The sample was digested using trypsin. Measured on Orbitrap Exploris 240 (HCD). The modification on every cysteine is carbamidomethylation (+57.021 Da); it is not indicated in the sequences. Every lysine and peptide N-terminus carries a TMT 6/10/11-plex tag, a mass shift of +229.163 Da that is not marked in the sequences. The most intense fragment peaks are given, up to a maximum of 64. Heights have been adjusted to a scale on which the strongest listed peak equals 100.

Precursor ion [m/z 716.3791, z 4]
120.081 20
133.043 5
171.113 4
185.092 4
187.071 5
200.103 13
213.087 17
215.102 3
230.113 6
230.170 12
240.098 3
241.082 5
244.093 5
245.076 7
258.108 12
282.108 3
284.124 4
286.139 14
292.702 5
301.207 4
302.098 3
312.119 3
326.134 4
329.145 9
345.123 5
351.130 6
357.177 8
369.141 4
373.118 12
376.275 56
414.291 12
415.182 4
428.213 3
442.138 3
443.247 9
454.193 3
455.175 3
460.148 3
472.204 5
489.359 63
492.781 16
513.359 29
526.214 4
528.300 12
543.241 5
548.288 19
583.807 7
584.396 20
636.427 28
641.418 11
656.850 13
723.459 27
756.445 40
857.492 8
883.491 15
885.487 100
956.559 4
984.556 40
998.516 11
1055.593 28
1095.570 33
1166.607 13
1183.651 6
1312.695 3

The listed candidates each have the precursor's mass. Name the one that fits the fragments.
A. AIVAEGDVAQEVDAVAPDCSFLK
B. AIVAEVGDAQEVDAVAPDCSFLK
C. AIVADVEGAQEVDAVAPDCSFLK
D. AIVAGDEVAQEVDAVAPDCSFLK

D. Matched fragment ions of the b and y series: 19 for A, 18 for B, 18 for C and 21 for D.

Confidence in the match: 0.99
Peak annotations:
- 376.275: y1+
- 489.359: y2+
- 636.427: y3+
- 723.459: y4+
- 883.491: y5+
- 998.516: y6+
- 1095.570: y7+
- 548.288: y7++
- 1166.607: y8+
- 583.807: y8++
- 301.207: b1+
- 414.291: b2+
- 513.359: b3+
- 584.396: b4+
- 641.418: b5+
- 756.445: b6+
- 885.487: b7+
- 984.556: b8+
- 1055.593: b9+
- 1183.651: b10+
- 1312.695: b11+
- 857.492: a7+
- 956.559: a8+
- 171.113: int. VA
- 185.092: int. PD-CO
- 187.071: int. DA
- 200.103: int. AQ
- 213.087: int. PD
- 215.102: int. VD
- 230.113: int. QE-CO
- 240.098: int. QE-H2O
- 244.093: int. AGD
- 245.076: int. DE
- 258.108: int. QE
- 284.124: int. APD
- 286.139: int. VDA
- 302.098: int. GDE
- 329.145: int. AQE
- 357.177: int. QEV
- 373.118: int. PDC
- 415.182: int. DEVA
- 428.213: int. EVAQ
- 460.148: int. PDCS
- 472.204: int. QEVD
- 120.081: immonium F
- 133.043: immonium C(cam)
- 230.170: whole tag